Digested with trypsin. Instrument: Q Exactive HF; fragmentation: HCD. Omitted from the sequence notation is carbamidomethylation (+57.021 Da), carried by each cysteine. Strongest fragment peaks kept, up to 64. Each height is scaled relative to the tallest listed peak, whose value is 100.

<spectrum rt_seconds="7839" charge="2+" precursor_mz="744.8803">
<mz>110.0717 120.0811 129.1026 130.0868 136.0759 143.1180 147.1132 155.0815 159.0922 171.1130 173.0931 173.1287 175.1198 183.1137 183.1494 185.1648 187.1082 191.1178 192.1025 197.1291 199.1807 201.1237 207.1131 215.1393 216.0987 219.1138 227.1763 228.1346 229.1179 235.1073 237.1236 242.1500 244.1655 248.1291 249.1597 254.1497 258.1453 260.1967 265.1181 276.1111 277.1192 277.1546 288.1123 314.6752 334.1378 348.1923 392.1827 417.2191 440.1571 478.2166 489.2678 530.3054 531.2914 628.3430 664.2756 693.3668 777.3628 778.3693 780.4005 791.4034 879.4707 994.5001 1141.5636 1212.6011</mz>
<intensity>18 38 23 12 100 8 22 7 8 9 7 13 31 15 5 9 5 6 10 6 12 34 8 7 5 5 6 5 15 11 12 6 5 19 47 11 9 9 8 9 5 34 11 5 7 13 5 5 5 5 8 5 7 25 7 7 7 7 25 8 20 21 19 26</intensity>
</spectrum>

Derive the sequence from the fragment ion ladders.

Precursor at m/z 744.8803 and 2+, hence neutral mass 1487.746 Da.

The y ions, taken from the C-terminus, build up from water plus a proton (19.018):
y1 175.1198: +156.1020 = R
y3 417.2191: +242.0993 = perhaps N + Q (order unknown)
y4 530.3054: +113.0863 = L/I
y5 693.3668: +163.0614 = Y
y6 780.4005: +87.0337 = S
y7 879.4707: +99.0702 = V
y8 994.5001: +115.0294 = D
y9 1141.5636: +147.0635 = F
y10 1212.6011: +71.0375 = A
What is left from the last y ion to MH+: 276.15 = perhaps L/I + Y (order unknown)

b ladder from the N-terminus, baseline proton = 1.007:
b2 277.1546: +276.1473 = perhaps L/I + Y (order unknown)
b3 348.1923: +71.0377 = A

Partial sequence: {276.1473}AFDVSYL{242.0993}R. Each L may be isoleucine.

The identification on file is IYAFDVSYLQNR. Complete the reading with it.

The gap of 276.1473 is IY, calculated 276.147.
The gap of 242.0993 is QN, calculated 242.102.
Its calculated mass is 1487.741 Da, and the precursor gives 1487.746.

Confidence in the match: confident
Fragment assignments:
ion	m/z
y1	175.12
y3	417.22
y4	530.31
y5	693.37
y6	780.40
y7	879.47
y8	994.50
y9	1141.56
y10	1212.60
b2	277.15
b3	348.19
a2	249.16
int. VS	187.11
int. AF-CO	191.12
int. YA-CO	207.11
int. AF	219.11
int. YA	235.11
int. LQ	242.15
int. AFD	334.14
imm F	120.08
imm Y	136.08